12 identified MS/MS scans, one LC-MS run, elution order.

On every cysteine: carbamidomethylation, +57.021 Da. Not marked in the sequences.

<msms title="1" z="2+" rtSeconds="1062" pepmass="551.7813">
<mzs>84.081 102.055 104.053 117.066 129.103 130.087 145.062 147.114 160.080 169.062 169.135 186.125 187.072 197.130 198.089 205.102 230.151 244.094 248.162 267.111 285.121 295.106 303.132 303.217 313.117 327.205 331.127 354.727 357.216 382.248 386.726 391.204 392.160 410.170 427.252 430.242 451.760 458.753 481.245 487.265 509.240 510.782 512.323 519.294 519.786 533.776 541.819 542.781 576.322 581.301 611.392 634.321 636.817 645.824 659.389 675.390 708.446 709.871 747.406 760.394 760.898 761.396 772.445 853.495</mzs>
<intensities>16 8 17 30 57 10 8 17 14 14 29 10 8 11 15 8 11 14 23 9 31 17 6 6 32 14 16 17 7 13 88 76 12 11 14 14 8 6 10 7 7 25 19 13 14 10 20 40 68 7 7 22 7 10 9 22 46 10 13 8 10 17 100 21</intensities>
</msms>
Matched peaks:
  84.081 imm. K-NH3
  102.055 a1
  104.053 imm. M
  117.066 int. GS-CO
  129.103 y1-H2O
  130.087 y1-NH3
  145.062 int. GS
  147.114 y1
  169.062 b2-H2O
  169.135 int. PV-CO
  186.125 int. GK
  187.072 b2
  197.130 int. PV
  230.151 y2-CH4SO
  244.094 b3
  303.132 a4
  313.117 b4-H2O
  327.205 y3-CH4SO
  331.127 b4
  354.727 y7-CH4SO^2+
  382.248 int. PVGK
  386.726 y7^2+
  391.204 y3
  410.170 b5-H2O
  430.242 y8^2+
  458.753 y9^2+
  487.265 y10^2+
  509.240 b6-H2O
  512.323 y5-CH4SO
  519.786 p-CH4SO^2+
  542.781 p-H2O^2+
  576.322 y5
  611.392 y6-CH4SO
  675.390 y6
  708.446 y7-CH4SO
  772.445 y7
Best hit: EGGSPVGKPM[Oxidation]K - very strong, 99%
Matched intensity: 70%

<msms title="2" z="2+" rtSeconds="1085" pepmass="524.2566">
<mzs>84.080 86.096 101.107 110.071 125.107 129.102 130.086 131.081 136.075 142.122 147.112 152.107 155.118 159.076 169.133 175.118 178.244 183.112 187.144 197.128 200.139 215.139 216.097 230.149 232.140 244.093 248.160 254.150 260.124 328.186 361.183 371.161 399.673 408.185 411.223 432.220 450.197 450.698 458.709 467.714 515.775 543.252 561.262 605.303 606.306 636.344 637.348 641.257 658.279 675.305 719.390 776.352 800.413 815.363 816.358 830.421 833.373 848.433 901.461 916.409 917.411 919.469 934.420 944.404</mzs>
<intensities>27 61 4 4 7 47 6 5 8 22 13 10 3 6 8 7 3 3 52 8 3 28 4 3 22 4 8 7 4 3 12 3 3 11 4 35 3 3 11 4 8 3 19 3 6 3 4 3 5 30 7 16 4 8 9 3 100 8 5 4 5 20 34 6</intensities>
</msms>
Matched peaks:
  86.096 imm. L/I
  131.081 int. TG-CO
  159.076 int. TG
  175.118 y1
  187.144 a2
  197.128 b2-H2O
  215.139 b2
  216.097 int. TN
  232.140 y2
  244.093 int. NE
  254.150 b3-H2O
  260.124 int. TGT
  361.183 y3
  408.185 y8-H2O^2+
  432.220 y4
  458.709 y9-H2O^2+
  467.714 y9^2+
  543.252 y5-H2O
  561.262 y5
  658.279 y6-NH3
  675.305 y6
  776.352 y7
  815.363 y8-H2O
  833.373 y8
  916.409 y9-H2O
  917.411 y9-H2O isotope
  934.420 y9
Best hit: LTGTNEAEGR - very strong, 99%
Matched intensity: 64% | Species: Prevotella intermedia

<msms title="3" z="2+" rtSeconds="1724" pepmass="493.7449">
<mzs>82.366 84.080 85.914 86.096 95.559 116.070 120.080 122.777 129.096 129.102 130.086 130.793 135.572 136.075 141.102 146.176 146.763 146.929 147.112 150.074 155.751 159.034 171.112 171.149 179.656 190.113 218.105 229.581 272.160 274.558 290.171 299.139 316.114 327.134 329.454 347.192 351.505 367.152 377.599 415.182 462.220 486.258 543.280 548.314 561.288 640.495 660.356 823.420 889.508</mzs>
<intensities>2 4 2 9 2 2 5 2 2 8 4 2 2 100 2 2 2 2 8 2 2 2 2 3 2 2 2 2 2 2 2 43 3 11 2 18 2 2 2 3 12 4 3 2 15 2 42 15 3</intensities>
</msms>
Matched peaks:
  84.080 imm. K-NH3
  86.096 imm. L/I
  129.102 y1-H2O
  130.086 y1-NH3
  136.075 imm. Y
  147.112 y1
  299.139 a2
  327.134 b2
  415.182 int. IDGE
  543.280 y5-H2O
  561.288 y5
  660.356 y6
  823.420 y7
Best hit: YYVIDGEK - very strong, 98%
Matched intensity: 71% | Species: Prevotella intermedia

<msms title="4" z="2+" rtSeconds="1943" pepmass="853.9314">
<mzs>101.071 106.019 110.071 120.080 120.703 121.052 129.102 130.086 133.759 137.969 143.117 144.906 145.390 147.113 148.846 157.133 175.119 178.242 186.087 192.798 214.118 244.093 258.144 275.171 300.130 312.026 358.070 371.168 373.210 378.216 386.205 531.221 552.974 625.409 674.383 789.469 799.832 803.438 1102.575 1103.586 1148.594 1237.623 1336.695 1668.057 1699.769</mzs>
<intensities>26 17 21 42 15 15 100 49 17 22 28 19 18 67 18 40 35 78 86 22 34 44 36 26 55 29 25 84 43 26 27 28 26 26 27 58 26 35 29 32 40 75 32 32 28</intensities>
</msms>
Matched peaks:
  101.071 imm. Q
  120.080 imm. F
  129.102 y1-H2O
  130.086 y1-NH3
  147.113 y1
  186.087 b2
  258.144 y2-NH3
  275.171 y2
  300.130 b3
  371.168 b4
  386.205 y3-H2O
  674.383 y6
  1237.623 y11
  1336.695 y12
Best hit: NANAVGFMIDAKAEQK - strong, 90%
Matched intensity: 44%

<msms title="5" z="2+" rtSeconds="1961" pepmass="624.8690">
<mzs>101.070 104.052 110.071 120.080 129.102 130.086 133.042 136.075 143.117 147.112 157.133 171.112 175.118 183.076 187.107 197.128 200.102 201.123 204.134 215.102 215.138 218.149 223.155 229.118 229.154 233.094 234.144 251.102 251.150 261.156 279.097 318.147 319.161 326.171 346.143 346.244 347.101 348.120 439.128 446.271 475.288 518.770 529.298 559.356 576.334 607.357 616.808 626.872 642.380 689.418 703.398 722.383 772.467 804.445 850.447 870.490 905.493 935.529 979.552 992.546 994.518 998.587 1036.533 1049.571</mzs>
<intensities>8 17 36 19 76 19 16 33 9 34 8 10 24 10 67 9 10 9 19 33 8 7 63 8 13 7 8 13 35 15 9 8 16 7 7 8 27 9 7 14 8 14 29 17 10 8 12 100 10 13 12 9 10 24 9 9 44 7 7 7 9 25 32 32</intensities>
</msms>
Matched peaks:
  110.071 imm. H
  129.102 y1-H2O
  130.086 y1-NH3
  147.112 y1
  187.107 y2-NH3
  204.134 y2
  223.155 a2
  251.150 b2
  319.161 y3
  326.171 int. DLP
  529.298 y5
  607.357 b5
  642.380 y6
  870.490 y8
  998.587 y9
Best hit: HIKLDLPLDGK - very strong, 99%
Matched intensity: 37%

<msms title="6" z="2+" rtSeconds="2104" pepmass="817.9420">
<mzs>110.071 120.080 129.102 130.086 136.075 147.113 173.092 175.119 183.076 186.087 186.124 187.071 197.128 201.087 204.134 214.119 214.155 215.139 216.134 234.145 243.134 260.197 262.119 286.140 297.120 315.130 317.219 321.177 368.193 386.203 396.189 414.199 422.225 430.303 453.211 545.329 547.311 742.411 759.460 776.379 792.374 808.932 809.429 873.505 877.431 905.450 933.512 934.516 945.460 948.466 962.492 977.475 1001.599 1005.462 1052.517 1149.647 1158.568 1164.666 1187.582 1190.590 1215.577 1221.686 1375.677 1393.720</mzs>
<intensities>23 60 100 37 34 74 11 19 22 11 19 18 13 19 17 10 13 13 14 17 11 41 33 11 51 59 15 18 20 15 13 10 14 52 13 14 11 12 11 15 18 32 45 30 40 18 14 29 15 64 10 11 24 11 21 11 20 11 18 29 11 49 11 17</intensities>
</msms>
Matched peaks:
  129.102 y1-H2O
  130.086 y1-NH3
  136.075 imm. Y
  147.113 y1
  173.092 a2
  183.076 b2-H2O
  186.087 int. AN
  186.124 int. NV-CO
  197.128 int. TI-H2O
  201.087 b2
  214.119 int. NV
  215.139 int. TI
  260.197 y2
  286.140 int. IDG
  297.120 b3-H2O
  315.130 b3
  386.203 a4
  396.189 b4-H2O
  414.199 b4
  430.303 y4
  453.211 b5-H2O
  545.329 y5
  759.460 y7
  808.932 p-H2O^2+
  809.429 p-NH3^2+
  873.505 y8
  977.475 b9
  1001.599 y9
  1164.666 y10
  1187.582 b11-H2O
  1221.686 y11
  1375.677 b13
Best hit: EANVGYKNTIDGLIK - very strong, 99%
Matched intensity: 57%
Likely also present: ETNRYQIFYTSSK/2 at m/z 818.90, with y2 234.145, y3 321.177, y4 422.225, b7 905.450, b8 1052.517, b9 1215.577

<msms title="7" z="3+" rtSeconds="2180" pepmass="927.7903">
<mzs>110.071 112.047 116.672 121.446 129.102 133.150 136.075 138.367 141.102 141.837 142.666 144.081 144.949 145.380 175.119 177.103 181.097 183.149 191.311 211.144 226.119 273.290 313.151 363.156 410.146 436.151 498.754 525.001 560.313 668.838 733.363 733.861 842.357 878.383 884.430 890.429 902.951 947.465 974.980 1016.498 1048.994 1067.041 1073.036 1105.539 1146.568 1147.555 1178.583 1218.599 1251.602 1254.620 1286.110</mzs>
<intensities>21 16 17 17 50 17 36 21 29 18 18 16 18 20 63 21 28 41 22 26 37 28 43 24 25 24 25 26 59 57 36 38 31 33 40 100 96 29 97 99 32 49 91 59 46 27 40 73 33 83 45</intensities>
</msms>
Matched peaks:
  110.071 imm. H
  175.119 y1
  183.149 a2
  211.144 b2
  226.119 int. PAG
  313.151 int. PAGS
  668.838 y11^2+
  733.363 y12^2+
  733.861 y12^2+ isotope
  902.951 y15^2+
  974.980 y17^2+
  1146.568 y20-CH4SO^2+
  1178.583 y20^2+
  1286.110 y23^2+
Best hit: IPAGSFLM[Oxidation]GSPLEEPQRESGEIQHR - strong, 90%
Matched intensity: 34%

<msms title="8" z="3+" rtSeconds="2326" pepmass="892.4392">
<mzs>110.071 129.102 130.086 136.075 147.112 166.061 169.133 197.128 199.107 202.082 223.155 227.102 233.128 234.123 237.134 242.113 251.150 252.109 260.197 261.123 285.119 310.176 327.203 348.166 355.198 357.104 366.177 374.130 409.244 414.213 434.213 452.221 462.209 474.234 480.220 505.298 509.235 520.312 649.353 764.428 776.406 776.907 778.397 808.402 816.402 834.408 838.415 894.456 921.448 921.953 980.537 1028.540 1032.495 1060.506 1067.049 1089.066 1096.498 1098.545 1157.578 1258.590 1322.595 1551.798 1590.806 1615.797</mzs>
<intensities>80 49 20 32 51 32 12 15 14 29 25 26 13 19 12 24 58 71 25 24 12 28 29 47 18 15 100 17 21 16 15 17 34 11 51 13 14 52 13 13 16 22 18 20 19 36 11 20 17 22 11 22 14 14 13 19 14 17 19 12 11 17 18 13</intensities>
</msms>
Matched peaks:
  110.071 imm. H
  129.102 y1-H2O
  130.086 y1-NH3
  136.075 imm. Y
  147.112 y1
  199.107 int. PT
  227.102 int. PE
  233.128 int. PY-CO
  237.134 int. VH
  242.113 int. PSG
  252.109 int. HN
  260.197 y2
  261.123 int. PY
  348.166 b3-H2O
  355.198 int. PSGL
  366.177 b3
  452.221 a4
  462.209 b4-H2O
  480.220 b4
  509.235 int. EHIE
  520.312 y4
  649.353 y5
  776.406 y13-CH4SO^2+
  776.907 y13-CH4SO^2+ isotope
  778.397 y6
  808.402 y13^2+
  816.402 b8-H2O
  834.408 b8
  921.448 y15^2+
  921.953 y15^2+ isotope
  1028.540 y8
  1060.506 b10
  1098.545 y19^2+
  1551.798 y13-CH4SO
  1615.797 y13
Best hit: EVHNPSGLPEPTM[Oxidation]IEHIEEPYIK - very strong, 99%
Matched intensity: 66% | Species: Prevotella intermedia
Likely also present: IHYSEIKVDPQNDGVNYVVTSGLK/3 at m/z 892.46, with b2 251.150, b3 414.213, y5 505.298, y9 980.537, y15 1590.806

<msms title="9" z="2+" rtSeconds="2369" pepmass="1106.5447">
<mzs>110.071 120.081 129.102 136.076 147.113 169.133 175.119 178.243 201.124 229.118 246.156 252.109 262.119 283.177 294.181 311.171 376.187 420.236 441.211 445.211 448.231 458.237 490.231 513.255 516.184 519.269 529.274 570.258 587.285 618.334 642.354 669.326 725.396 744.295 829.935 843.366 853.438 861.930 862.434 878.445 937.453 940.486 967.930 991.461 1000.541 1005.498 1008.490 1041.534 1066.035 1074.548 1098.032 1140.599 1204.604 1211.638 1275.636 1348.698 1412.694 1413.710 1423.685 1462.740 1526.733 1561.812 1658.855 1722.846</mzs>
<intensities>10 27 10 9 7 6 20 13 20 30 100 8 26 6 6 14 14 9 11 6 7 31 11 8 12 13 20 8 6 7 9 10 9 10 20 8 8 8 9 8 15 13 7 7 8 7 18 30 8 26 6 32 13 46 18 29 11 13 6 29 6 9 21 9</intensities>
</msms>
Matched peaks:
  110.071 imm. H
  120.081 imm. F
  175.119 y1
  201.124 a2
  229.118 b2
  246.156 y2
  252.109 int. NH
  262.119 int. FN
  311.171 int. NPV
  376.187 b3
  441.211 y4-NH3
  448.231 int. PVNH
  458.237 y4
  490.231 b4
  519.269 int. PVNHA
  529.274 y5
  570.258 b5-NH3
  587.285 b5
  618.334 int. PVNHAV
  642.354 y6
  669.326 b6-NH3
  725.396 y7-CH4SO
  829.935 y16-CH4SO^2+
  861.930 y16^2+
  862.434 y16^2+ isotope
  937.453 b8
  940.486 y9-CH4SO
  991.461 b9-NH3
  1008.490 b9
  1041.534 y10-CH4SO
  1074.548 p-CH4SO^2+
  1098.032 p-NH3^2+
  1140.599 y11-CH4SO
  1204.604 y11
  1211.638 y12-CH4SO
  1275.636 y12
  1348.698 y13-CH4SO
  1412.694 y13
  1413.710 y13 isotope
  1423.685 b13
  1462.740 y14-CH4SO
  1526.733 y14
  1561.812 y15-CH4SO
  1658.855 y16-CH4SO
  1722.846 y16
Best hit: DIFNPVNHAVTSQM[Oxidation]IAPDAR - very strong, 99%
Matched intensity: 84%

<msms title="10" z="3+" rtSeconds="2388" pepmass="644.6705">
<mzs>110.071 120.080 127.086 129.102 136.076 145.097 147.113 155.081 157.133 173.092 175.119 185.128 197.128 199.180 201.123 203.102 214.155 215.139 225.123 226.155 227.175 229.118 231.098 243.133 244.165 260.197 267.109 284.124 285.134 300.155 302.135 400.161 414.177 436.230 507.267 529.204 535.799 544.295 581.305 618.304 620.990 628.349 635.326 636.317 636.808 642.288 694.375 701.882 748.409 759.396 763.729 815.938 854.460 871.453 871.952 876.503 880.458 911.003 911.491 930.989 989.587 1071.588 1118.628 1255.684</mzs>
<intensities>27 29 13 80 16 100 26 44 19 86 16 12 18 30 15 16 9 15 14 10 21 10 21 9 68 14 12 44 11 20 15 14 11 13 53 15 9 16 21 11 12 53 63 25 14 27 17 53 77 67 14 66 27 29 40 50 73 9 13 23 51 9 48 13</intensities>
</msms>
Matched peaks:
  110.071 imm. H
  120.080 imm. F
  145.097 a2
  155.081 b2-H2O
  173.092 b2
  175.119 y1
  201.123 int. LD-CO
  203.102 int. TE-CO
  215.139 int. EL-CO
  225.123 int. EL-H2O
  229.118 int. LD
  231.098 int. TE
  243.133 int. EL
  267.109 int. HE
  284.124 b3-H2O
  285.134 int. FH
  302.135 b3
  400.161 int. DFH
  414.177 int. FHE
  436.230 y3
  507.267 y4
  529.204 int. DFHE
  544.295 y13^3+
  618.304 y5-NH3
  620.990 y15^3+
  628.349 y10^2+
  635.326 y5
  701.882 y11^2+
  748.409 y6
  759.396 y12^2+
  815.938 y13^2+
  871.453 y14-H2O^2+
  871.952 y14-NH3^2+
  876.503 y7
  880.458 y14^2+
  930.989 y15^2+
  989.587 y8
  1118.628 y9
  1255.684 y10
Best hit: ATELDFHELKLQANFR - very strong, 99%
Matched intensity: 71%

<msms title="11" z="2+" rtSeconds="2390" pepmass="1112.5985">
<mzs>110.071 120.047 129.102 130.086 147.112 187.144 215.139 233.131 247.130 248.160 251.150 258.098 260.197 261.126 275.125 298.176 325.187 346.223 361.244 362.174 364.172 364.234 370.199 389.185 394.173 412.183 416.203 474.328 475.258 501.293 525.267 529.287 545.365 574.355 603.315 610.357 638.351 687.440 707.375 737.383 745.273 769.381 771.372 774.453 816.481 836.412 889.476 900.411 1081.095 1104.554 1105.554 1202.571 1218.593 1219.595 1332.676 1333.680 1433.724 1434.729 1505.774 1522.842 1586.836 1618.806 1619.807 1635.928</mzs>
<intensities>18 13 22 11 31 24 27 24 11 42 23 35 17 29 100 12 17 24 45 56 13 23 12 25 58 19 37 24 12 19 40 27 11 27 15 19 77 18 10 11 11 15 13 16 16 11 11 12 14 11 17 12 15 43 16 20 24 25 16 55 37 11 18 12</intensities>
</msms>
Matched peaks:
  110.071 imm. H
  129.102 y1-H2O
  130.086 y1-NH3
  147.112 y1
  247.130 a2
  260.197 y2
  275.125 b2
  325.187 int. PLN
  364.234 int. HLI
  394.173 b3-H2O
  412.183 b3
  501.293 int. HHLI
  525.267 b4
  574.355 y6
  610.357 a5
  638.351 b5
  687.440 y7
  769.381 b13^2+
  816.481 y8
  1522.842 y15-CH4SO
  1586.836 y15
  1635.928 y16-CH4SO
Best hit: HHHLIPLNM[Oxidation]EAVEIGGSIIK - strong, 90%
Matched intensity: 43%

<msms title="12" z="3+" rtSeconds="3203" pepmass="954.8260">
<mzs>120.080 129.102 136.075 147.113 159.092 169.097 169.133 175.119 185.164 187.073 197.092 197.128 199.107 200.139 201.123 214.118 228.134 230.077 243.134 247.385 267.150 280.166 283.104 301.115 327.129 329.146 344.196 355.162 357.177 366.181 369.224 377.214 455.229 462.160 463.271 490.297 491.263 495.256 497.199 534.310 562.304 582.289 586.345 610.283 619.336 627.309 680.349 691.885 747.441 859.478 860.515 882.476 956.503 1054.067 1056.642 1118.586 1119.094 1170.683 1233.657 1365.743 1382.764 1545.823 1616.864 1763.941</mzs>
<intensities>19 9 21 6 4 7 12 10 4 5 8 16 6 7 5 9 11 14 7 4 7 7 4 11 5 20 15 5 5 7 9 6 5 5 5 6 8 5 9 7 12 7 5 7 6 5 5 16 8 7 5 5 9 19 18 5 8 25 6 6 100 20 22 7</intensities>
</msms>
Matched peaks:
  120.080 imm. F
  136.075 imm. Y
  169.133 int. PV-CO
  175.119 y1
  187.073 int. DA
  197.092 b2-NH3
  197.128 int. PV
  200.139 int. NI-CO
  214.118 b2
  228.134 int. NI
  230.077 int. ND
  243.134 int. IE
  301.115 int. NDA
  327.129 int. PDN
  329.146 b3
  344.196 int. PVF
  357.177 int. NIE
  366.181 int. FFA
  377.214 y3
  490.297 y4
  491.263 int. PVFF
  497.199 b5-NH3
  562.304 int. PVFFA
  610.283 b6-NH3
  619.336 y5
  627.309 b6
  691.885 y12^2+
  747.441 y6
  860.515 y7
  882.476 y15^2+
  1054.067 y18^2+
  1056.642 y9
  1118.586 y19^2+
  1119.094 y19^2+ isotope
  1170.683 y10
  1365.743 y12-NH3
  1382.764 y12
  1545.823 y13
  1616.864 y14
  1763.941 y15
Best hit: VNDANIEPVFFAYPDNPVLKEITTR - very strong, 99%
Matched intensity: 79%

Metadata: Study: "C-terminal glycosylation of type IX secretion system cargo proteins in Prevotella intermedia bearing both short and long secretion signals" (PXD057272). Sample origin: Prevotella intermedia ATCC 25611 = DSM 20706. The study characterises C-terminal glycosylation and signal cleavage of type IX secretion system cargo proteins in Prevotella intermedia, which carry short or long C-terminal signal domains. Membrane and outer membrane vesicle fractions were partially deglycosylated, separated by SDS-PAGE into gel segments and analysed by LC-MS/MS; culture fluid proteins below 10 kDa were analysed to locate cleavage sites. Protein digestion was performed with trypsin. The mass spectrometer used for acquisition was Orbitrap Fusion Lumos.